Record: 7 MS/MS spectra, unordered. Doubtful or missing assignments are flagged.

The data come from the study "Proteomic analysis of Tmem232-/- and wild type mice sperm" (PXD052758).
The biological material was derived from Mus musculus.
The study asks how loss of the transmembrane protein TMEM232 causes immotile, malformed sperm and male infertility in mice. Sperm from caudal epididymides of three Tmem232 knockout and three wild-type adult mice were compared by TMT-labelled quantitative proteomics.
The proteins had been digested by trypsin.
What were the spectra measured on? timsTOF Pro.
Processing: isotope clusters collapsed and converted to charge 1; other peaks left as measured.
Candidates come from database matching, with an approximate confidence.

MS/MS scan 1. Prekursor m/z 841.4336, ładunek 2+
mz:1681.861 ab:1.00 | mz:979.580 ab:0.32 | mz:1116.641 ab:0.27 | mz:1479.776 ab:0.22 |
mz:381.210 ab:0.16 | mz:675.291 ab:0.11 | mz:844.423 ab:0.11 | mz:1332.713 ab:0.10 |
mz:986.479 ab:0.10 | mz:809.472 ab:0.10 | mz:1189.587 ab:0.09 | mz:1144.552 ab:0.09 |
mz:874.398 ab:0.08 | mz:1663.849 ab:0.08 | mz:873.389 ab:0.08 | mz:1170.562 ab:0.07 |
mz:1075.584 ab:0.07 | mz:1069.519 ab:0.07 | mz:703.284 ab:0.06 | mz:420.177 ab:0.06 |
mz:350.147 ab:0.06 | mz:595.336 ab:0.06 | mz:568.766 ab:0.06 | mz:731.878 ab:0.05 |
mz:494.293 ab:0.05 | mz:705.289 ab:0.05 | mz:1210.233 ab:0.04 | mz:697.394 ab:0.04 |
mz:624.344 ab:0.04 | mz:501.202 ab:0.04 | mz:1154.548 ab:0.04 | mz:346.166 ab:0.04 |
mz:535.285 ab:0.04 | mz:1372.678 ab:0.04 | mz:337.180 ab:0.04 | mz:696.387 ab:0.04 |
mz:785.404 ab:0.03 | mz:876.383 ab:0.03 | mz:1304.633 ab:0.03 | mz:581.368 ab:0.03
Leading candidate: CVFSEHGLLTTLAYK
Estimated confidence: near certain, 99%
Modified residues: none
Calculated monoisotopic mass: 1680.8545 Da
Protein match: Glycerol kinase 2 (Gk2, Q9WU65)
Organism: Mus musculus
Observed mass: 1680.853 Da
Residues the ladder does not order: C1-V2, S4-E5, G7-L8, Y14-K15
Annotated peaks:
y3	381.210
y4	494.293
y5	595.336
y6	696.387
y7	809.472
y9	979.580
y10	1116.641
y12	1332.713
y13	1479.776
b3	350.147
b6	703.284
b8	873.389
b9	986.479
b13	1372.678
y13-17(2+)	731.878
b10-18	1069.519
b11-18	1170.562
a6	675.291
precursor	1681.861
b8 13C	874.398

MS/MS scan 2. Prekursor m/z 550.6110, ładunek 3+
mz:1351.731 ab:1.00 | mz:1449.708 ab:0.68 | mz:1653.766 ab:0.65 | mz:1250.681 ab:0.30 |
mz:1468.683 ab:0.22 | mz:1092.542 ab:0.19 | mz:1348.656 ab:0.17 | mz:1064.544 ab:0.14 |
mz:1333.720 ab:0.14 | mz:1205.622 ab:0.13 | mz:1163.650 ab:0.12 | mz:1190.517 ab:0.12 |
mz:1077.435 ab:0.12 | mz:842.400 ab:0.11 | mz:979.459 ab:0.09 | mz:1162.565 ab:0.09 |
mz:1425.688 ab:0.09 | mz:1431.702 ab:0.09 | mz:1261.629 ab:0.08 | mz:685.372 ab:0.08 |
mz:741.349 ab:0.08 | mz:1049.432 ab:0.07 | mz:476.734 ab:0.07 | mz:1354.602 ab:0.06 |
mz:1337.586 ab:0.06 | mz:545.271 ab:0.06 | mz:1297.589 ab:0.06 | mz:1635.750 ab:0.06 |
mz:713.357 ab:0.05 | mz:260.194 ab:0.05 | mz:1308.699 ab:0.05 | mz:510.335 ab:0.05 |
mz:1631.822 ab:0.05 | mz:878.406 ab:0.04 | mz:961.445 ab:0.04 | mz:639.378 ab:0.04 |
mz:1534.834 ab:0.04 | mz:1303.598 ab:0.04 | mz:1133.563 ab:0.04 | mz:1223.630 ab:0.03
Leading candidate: SLTSAERVS[+79.9663]EHILK
Estimated confidence: toss-up, 45%
Alternative assignments: S[+79.9663]LTSAERVSEHILK - long shot, 20%; SLTS[+79.9663]AERVSEHILK - long shot, 5%
Positional isomers that this scan does not fully resolve.
Observed mass: 1648.811 Da
Annotated peaks (top candidate):
y2	260.194
y4	510.335
y5	639.378
y10	1261.629
y11	1348.656
y12	1449.708
y10-98	1163.650
y11-98	1250.681
y12-98	1351.731
y12-18	1431.702

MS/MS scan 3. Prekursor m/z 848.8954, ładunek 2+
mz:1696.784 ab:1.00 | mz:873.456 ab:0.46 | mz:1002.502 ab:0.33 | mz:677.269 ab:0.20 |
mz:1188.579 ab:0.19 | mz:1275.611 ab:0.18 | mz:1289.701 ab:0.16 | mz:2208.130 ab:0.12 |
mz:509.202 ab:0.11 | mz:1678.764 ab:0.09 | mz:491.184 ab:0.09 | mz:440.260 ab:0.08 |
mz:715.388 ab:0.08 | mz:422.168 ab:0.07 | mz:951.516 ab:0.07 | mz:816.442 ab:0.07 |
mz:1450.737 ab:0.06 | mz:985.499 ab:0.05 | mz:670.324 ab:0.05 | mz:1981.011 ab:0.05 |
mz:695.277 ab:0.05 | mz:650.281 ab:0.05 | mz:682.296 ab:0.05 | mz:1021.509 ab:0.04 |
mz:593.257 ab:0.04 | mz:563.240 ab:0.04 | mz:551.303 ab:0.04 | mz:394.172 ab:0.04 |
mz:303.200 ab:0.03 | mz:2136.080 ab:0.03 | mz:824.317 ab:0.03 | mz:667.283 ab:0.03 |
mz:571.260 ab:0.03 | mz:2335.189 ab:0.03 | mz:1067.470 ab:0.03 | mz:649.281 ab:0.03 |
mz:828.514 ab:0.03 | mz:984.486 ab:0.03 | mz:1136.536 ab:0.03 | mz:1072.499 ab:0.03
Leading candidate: [-18.0106]-EYFSWEGTFQHVGK
Estimated confidence: likely, 70%
Observed mass: 1695.776 Da
Annotated peaks:
y3	303.200
y4	440.260
y6	715.388
y7	816.442
y8	873.456
y9	1002.502
y10	1188.579
y11	1275.611
b3	422.168
b4	509.202
b5	695.277
b6	824.317
y5-17	551.303
y9-18	984.486
b4-18	491.184
b5-18	677.269
a3	394.172
a5	667.283

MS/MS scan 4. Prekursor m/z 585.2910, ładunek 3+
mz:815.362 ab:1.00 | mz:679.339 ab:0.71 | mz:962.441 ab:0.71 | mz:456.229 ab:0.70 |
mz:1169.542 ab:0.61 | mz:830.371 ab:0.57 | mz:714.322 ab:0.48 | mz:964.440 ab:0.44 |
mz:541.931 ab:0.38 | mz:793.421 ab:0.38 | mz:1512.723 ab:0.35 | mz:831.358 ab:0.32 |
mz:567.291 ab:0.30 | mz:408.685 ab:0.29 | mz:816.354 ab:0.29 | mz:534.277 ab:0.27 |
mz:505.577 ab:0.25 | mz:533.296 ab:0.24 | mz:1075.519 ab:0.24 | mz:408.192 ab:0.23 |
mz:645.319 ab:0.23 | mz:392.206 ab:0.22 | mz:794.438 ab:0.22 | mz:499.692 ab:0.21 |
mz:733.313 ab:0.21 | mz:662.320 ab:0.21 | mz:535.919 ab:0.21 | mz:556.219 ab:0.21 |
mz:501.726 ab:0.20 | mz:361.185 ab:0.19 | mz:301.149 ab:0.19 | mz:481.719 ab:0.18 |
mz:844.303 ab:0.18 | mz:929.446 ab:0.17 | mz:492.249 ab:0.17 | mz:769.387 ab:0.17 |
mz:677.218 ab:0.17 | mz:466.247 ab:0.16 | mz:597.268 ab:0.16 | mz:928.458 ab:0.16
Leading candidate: LQHSNVLFTEEHGSR
Estimated confidence: near certain, 99%
Modified residues: none
Calculated monoisotopic mass: 1752.8543 Da
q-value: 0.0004
Protein match: Collagen alpha-5(VI) chain (Col6a5, A6H584)
Organism: Mus musculus
Observed mass: 1752.851 Da
Residues the ladder does not order: L1-Q2, H3-S4, N5-V6, H12-R15
Annotated peaks:
y4	456.229
y6	714.322
y7	815.362
y7(2+)	408.192
y8	962.441
y8(2+)	481.719
y9	1075.519
y13	1512.723
b4	466.247
b6	679.339
b6-17	662.320
int(SNV)	301.149

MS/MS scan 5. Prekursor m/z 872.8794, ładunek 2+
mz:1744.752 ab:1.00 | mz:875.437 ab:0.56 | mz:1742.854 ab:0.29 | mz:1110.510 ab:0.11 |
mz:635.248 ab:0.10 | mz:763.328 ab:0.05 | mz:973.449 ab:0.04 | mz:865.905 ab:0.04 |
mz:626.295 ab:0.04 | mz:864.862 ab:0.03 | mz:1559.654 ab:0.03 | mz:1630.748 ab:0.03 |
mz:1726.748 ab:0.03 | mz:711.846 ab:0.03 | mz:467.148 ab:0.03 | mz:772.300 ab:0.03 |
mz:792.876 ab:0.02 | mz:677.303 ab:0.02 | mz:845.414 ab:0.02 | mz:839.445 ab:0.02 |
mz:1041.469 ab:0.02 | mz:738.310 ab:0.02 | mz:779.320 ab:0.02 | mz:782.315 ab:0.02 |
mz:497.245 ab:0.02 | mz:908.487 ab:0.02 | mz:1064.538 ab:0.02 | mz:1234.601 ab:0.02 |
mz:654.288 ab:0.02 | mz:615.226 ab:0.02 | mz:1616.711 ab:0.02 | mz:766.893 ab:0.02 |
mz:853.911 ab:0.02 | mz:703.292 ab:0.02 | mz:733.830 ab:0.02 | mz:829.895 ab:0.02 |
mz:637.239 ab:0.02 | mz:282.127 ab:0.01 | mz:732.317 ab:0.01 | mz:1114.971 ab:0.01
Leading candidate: EYRPC[+57.0215]GPLHPASC[+57.0215]NS
Estimated confidence: likely, 80%
Observed mass: 1743.744 Da
Annotated peaks:
y4	467.148
y6	635.248
y7	772.300
b6	763.328
b8	973.449
b9	1110.510
precursor	1744.752

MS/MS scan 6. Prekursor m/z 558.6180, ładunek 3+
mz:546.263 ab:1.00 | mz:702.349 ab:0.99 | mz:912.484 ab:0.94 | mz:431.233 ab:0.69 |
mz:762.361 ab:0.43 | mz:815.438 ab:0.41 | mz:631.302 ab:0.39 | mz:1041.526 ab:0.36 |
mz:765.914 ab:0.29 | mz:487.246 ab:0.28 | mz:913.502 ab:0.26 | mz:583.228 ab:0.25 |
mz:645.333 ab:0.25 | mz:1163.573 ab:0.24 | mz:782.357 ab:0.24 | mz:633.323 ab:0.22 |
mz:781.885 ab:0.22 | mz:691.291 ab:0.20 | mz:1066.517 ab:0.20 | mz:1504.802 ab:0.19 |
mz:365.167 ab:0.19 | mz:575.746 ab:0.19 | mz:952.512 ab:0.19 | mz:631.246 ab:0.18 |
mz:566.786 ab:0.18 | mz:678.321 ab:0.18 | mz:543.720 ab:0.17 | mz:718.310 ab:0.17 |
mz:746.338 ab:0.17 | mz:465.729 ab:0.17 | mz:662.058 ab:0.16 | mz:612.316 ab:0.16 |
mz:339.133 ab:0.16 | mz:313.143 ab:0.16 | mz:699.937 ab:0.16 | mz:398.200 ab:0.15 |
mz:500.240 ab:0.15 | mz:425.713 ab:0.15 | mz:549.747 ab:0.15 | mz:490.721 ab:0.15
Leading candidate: IDFEKEPLGVN[+0.9840]AQGR
Estimated confidence: near certain, 99%
Modified residues: deamidation on N11
Calculated monoisotopic mass: 1672.8420 Da
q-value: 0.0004
Protein match: Cytoplasmic aconitate hydratase (Aco1, P28271)
Organism: Mus musculus
Observed mass: 1672.832 Da
Residues the ladder does not order: I1-K5, A12-R15
Annotated peaks:
y4	431.233
y5	546.263
y6	645.333
y7	702.349
y8	815.438
y9	912.484
y10	1041.526
b5	633.323
b6	762.361

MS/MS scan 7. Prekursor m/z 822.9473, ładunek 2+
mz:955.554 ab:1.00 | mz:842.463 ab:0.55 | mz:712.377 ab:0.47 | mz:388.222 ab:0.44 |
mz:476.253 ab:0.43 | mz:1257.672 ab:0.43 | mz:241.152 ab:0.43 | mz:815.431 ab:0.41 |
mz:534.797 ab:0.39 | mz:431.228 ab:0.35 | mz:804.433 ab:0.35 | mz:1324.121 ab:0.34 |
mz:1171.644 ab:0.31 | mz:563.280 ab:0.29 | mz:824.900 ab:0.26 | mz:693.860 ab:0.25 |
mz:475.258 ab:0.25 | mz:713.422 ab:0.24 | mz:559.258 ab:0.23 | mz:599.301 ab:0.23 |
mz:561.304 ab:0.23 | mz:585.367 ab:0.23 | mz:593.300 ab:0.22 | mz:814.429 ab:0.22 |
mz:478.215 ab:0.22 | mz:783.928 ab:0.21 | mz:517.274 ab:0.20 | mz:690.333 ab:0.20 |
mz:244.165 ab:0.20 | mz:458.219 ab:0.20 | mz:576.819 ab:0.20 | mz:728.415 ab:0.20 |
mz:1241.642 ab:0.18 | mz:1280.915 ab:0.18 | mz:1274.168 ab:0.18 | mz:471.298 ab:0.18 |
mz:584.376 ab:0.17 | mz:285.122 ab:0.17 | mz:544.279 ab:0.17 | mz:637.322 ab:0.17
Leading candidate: [+26.0157]-TLFSSQIEELNLPK
Estimated confidence: very likely, 90%
Modified residues: an acetaldehyde adduct on the N-terminus
Calculated monoisotopic mass: 1643.8770 Da
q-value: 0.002
Protein match: Serine (or cysteine) peptidase inhibitor, clade A, member 3K (Serpina3k, A0A0R4J0I1)
Organism: Mus musculus
Observed mass: 1643.880 Da
Residues the ladder does not order: T1-L2, S5-Q6, N11-L12, P13-K14
Annotated peaks:
y2	244.165
y4	471.298
y5	584.376
y6	713.422
y7	842.463
y8	955.554
y11	1257.672
b2	241.152
b3	388.222
b4	475.258
b6	690.333
y10-18(2+)	576.819
y12-18(2+)	693.860
b5-18	544.279
precursor-17(2+)	814.429